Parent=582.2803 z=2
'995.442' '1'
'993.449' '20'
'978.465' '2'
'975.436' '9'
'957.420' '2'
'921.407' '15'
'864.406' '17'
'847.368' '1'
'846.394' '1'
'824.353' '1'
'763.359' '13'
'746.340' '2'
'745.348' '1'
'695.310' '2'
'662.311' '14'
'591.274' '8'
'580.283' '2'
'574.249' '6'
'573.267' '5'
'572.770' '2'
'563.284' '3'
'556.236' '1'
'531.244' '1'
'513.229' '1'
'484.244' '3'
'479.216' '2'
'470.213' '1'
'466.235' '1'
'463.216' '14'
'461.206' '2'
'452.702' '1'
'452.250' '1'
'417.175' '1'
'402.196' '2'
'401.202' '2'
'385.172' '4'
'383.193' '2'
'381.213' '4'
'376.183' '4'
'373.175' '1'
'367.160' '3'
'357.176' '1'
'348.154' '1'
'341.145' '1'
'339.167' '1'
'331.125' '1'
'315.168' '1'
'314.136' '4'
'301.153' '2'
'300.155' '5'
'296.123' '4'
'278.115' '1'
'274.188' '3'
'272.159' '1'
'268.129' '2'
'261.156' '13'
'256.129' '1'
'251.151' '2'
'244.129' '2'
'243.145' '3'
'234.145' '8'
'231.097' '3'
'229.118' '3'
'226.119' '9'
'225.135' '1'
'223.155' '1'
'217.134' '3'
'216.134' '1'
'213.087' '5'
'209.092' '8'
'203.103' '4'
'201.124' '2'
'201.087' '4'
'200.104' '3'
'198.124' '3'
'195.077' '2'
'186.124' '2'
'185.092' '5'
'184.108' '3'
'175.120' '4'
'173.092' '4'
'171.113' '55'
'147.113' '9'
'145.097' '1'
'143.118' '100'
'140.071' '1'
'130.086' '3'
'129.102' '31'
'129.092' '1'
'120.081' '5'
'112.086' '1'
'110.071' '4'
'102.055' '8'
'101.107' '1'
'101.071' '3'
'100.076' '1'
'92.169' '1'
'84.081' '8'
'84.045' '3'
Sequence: AVETTAQSDNK [0.99]
Chemical formula: C46H78N14O21; Calculated monoisotopic mass: 1162.5466 Da; Mass error: -0.5 ppm; Intensity explained: 73%; Source protein: V-type proton ATPase catalytic subunit A (Atp6v1a, P50516); Protein positions: 554-564; Taxon: Mus musculus; Neutral mass: 1162.546 Da; Residues the ladder does not order: A1-V2
Matched peaks: 84.05 -> Imm-E-H2O | 84.08 -> Imm-K-NH3 | 101.07 -> Imm-Q | 101.11 -> Imm-K | 102.06 -> Imm-E | 129.10 -> y1-H2O | 130.09 -> y1-NH3 | 143.12 -> a2 | 145.10 -> internal TA-CO | 147.11 -> y1 | 171.11 -> b2 | 173.09 -> internal TA | 185.09 -> internal TT-H2O | 200.10 -> internal AQ | 201.12 -> internal VE-CO | 203.10 -> internal TT | 213.09 -> internal ET-H2O | 229.12 -> internal VE | 231.10 -> internal ET | 243.15 -> y2-H2O | 244.13 -> y2-NH3 | 261.16 -> y2 | 272.16 -> a3 | 300.16 -> b3 | 301.15 -> internal TAQ | 331.13 -> internal QSD | 373.18 -> y7-H2O++ | 376.18 -> y3 | 383.19 -> b4-H2O | 401.20 -> b4 | 402.20 -> internal TTAQ | 463.22 -> y4 | 484.24 -> b5-H2O | 574.25 -> y5-NH3 | 591.27 -> y5 | 662.31 -> y6 | 745.35 -> y7-H2O | 763.36 -> y7 | 846.39 -> y8-H2O | 864.41 -> y8 | 975.44 -> y9-H2O | 993.45 -> y9

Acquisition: Species sampled: Mus musculus. Recorded for this sample: material: brain tryptic digest; dose: 500 ng peptide injected. Proteins were digested with trypsin. Fragmentation by HCD; spectra measured on Q Exactive.